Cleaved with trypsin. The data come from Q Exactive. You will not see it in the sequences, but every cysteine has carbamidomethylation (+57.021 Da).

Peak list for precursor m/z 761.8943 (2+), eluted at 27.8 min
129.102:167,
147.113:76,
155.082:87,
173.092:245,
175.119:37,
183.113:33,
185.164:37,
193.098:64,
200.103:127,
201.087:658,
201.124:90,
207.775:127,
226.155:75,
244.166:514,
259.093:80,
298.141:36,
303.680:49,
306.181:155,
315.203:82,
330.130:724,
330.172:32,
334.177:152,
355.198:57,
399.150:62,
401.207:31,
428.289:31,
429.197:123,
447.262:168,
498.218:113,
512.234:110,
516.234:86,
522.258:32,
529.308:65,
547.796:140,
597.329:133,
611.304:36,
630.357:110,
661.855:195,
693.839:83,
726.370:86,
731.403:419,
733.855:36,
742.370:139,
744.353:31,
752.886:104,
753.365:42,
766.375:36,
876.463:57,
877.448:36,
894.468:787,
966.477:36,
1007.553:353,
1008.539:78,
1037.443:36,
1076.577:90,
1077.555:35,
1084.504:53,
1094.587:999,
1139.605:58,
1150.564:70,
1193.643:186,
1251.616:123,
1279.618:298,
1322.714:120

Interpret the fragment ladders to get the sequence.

The neutral mass is 1521.774 Da for the 2+ precursor at m/z 761.8943.

y series (read from the C-terminus; start 19.018, water plus a proton):
y1 147.113: +128.095 = K
y2 244.166: +97.053 = P
y4 529.308: +285.142 = a gap that could be E + R, or V + W
y5 630.357: +101.049 = T
y6 731.403: +101.046 = T
y7 894.468: +163.065 = Y
y8 1007.553: +113.085 = L/I
y9 1094.587: +87.034 = S
y10 1193.643: +99.056 = V
End of the y ladder to MH+: 329.14 = residues not identified by this step

Reading the b ions from the N-terminus, with a proton (1.007) as the start:
b2 201.087: +200.080 = a gap that could be A + E
b3 330.130: +129.043 = E
b4 429.197: +99.067 = V
b5 516.234: +87.037 = S
b 1150.564: +634.330 = residues not identified by this step
b 1279.618: +129.054 = E
Between the last b ion and the whole peptide (MH+ - H2O): 225.15 = a gap that could be K + P

Joining the ladders at b 1150.564 and y 529.308: 156.08 = R

These singly charged ions give only part of the sequence: <200.080>EVSLYTTREPK. Each L may be isoleucine.

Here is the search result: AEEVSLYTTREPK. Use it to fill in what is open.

The gap of 200.080 is AE, calculated 200.080.
Total: 1521.767 Da calculated, 1521.774 Da from the precursor.

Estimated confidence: confident, 99%
Labelled peaks:
129.102,y(1)-H2O
147.113,y(1)
173.092,a(2)
183.113,int. SL-H2O
201.087,b(2)
201.124,int. SL
226.155,y(2)-H2O
244.166,y(2)
259.093,int. EE
330.130,b(3)
355.198,y(3)-H2O
429.197,b(4)
498.218,b(5)-H2O
516.234,b(5)
529.308,y(4)
547.796,y(9)++
597.329,y(10)++
611.304,b(6)-H2O
630.357,y(5)
661.855,y(11)++
726.370,y(12)++
731.403,y(6)
752.886,parent-H2O++
876.463,y(7)-H2O
877.448,y(7)-NH3
894.468,y(7)
1007.553,y(8)
1076.577,y(9)-H2O
1077.555,y(9)-NH3
1094.587,y(9)
1150.564,b(10)
1193.643,y(10)
1251.616,a(11)
1279.618,b(11)